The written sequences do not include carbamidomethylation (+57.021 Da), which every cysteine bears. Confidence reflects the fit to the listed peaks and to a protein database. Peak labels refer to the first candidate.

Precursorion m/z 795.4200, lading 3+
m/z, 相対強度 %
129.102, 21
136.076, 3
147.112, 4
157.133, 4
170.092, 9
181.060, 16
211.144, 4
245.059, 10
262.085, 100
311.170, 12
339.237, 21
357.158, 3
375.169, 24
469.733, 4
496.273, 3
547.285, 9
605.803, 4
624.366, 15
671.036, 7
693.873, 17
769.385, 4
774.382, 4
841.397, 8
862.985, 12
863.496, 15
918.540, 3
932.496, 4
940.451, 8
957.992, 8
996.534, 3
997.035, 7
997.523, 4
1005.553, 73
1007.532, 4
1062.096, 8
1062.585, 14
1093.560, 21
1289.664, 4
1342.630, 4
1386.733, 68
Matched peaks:
- y1 +K, 147.112
- y6, 769.385
- y9 +PNL, 1093.560
- y9(2+), 547.285
- y12 +PPV, 1386.733
- y12(2+), 693.873
- y15(2+) +PLK, 862.985
- y18(2+) +PST, 1005.553
- y19(2+) +L, 1062.096
- b2 +NM(ox), 262.085
- b3 +L, 375.169
- y1-18, 129.102
- y18-17(2+), 997.035
- b2-17, 245.059
- b3-64, 311.170
- b3-18, 357.158
- b17-18(2+), 932.496
- int LP, 211.144
- int PLK, 339.237
- int PSTPL, 496.273
- int PSTPLK, 624.366
Proposed sequence: NM(ox)LPSTPLKPPVPNLHEDIQK
Certainty: 0.90
Also possible: none in contention
Mods: oxidation on M2; Mass error: -7.9 ppm; Matched intensity: 78%; From protein: Protein transport protein Sec24A (SEC24A, O95486); Location: 358-378

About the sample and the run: Sample from Homo sapiens. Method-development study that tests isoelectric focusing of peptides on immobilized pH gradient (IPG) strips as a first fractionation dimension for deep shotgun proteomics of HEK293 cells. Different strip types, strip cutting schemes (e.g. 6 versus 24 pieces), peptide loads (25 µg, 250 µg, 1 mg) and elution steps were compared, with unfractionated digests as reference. Peptides were produced with trypsin as the protease. Fragmentation: HCD.